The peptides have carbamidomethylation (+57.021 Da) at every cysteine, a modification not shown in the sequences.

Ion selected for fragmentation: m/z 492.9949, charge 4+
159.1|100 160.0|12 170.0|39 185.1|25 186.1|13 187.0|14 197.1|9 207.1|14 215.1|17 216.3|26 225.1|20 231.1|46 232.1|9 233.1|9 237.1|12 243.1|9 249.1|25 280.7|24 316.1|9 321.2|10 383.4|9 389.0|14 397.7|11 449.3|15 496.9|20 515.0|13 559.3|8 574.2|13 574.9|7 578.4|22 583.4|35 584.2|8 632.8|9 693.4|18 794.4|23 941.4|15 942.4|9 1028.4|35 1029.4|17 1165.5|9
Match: EFWEIVHSFTDEQK[Label:13C(6)15N(2)]R[Label:13C(6)15N(4)]
Conf.: 99%
Elemental formula: C77[13C]12H127N17[15N]6O27; Calculated mass: 1967.9496 Da; Mass error: +0.4 ppm; Intensity explained: 53%; Cleavages seen: 8 of 14; Taxon: Homo sapiens
What each peak is:
159.1|100 [immonium W] 160.0|12 [?] 170.0|39 [?] 185.1|25 [y1+] 186.1|13 [?] 187.0|14 [?] 197.1|9 [?] 207.1|14 [?] 215.1|17 [?] 216.3|26 [?] 225.1|20 [y3++] 231.1|46 [?] 232.1|9 [?] 233.1|9 [?] 237.1|12 [?] 243.1|9 [?] 249.1|25 [a2+] 280.7|24 [?] 316.1|9 [?] 321.2|10 [y2+] 383.4|9 [?] 389.0|14 [?] 397.7|11 [y6++] 449.3|15 [y3+] 496.9|20 [?] 515.0|13 [y8++ or b8++] 559.3|8 [?] 574.2|13 [b4-H2O+ or y9-H2O++] 574.9|7 [?] 578.4|22 [y4+] 583.4|35 [y9++] 584.2|8 [?] 632.8|9 [y10++] 693.4|18 [y5+] 794.4|23 [y6+] 941.4|15 [y7+ or b7+] 942.4|9 [?] 1028.4|35 [y8+ or b8+] 1029.4|17 [?] 1165.5|9 [y9+]

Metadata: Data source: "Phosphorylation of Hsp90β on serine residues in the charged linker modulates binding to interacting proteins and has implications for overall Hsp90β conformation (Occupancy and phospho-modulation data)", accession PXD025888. The origin of the sample is Homo sapiens. Acquired on Orbitrap Fusion. Fragment m/z values are accurate only to about 0.5.